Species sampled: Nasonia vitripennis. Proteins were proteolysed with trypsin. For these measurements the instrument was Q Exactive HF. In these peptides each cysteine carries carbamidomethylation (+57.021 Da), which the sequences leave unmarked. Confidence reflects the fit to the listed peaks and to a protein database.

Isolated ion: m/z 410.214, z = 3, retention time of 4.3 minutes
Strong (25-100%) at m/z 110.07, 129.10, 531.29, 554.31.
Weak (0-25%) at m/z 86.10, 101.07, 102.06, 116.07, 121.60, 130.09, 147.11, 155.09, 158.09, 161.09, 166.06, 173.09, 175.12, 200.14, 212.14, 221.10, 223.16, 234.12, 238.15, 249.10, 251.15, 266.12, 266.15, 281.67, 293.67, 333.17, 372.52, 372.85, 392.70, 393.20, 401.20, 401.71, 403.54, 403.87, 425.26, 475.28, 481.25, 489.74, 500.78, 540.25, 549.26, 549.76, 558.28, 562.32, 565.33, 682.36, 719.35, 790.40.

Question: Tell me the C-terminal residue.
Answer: Lysine, written K.

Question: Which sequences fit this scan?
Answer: IHSTADEAKEK [90%]

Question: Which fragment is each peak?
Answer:
y1	147.11
y4	475.28
y4 2+	238.15
y6	719.35
y7	790.40
y9 2+	489.74
y10 2+	558.28
y10 3+	372.52
b2	251.15
y1-H2O	129.10
y1-NH3	130.09
y5-H2O 2+	293.67
y10-NH3 2+	549.76
a2	223.16
Imm-L/I	86.10
Imm-E	102.06
Imm-H	110.07
y10 3+ isotope	372.85